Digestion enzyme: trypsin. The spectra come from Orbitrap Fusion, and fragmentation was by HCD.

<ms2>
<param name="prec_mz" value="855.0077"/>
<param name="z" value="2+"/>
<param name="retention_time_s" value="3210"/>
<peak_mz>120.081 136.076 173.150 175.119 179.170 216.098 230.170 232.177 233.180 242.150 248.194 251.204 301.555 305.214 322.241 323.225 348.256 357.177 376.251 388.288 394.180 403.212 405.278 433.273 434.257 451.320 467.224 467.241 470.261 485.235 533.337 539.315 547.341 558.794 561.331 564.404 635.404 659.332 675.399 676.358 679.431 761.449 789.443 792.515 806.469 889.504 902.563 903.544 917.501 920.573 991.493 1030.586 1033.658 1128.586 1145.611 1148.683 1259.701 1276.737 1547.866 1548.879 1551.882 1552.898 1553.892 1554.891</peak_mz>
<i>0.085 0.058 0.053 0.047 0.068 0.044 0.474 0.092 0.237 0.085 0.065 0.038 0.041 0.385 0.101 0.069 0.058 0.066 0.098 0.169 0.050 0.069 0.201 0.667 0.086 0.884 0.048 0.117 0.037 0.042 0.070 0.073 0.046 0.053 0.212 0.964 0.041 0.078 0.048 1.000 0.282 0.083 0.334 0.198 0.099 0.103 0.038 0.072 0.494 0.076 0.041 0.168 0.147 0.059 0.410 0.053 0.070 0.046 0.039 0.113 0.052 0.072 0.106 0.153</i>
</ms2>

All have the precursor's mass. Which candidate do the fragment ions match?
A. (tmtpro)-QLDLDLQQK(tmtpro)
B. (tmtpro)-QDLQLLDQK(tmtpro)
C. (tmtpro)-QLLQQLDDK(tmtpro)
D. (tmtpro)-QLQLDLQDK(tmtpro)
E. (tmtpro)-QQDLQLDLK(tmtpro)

Choose E, (tmtpro)-QQDLQLDLK(tmtpro).

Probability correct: 99%
What each peak is: 242.15 is int. LQ | 305.21 is cleaved tag | 357.18 is int. QDL | 405.28 is a1 | 433.27 is b1 | 451.32 is y1 | 470.26 is int. DLQL | 485.24 is int. QDLQ | 533.34 is a2 | 561.33 is b2 | 564.40 is y2 | 659.33 is b3-NH3 | 676.36 is b3 | 679.43 is y3 | 761.45 is a4 | 789.44 is b4 | 792.52 is y4 | 889.50 is a5 | 902.56 is y5-H2O | 903.54 is y5-NH3 | 917.50 is b5 | 920.57 is y5 | 1030.59 is b6 | 1033.66 is y6 | 1128.59 is b7-NH3 | 1145.61 is b7 | 1148.68 is y7 | 1276.74 is y8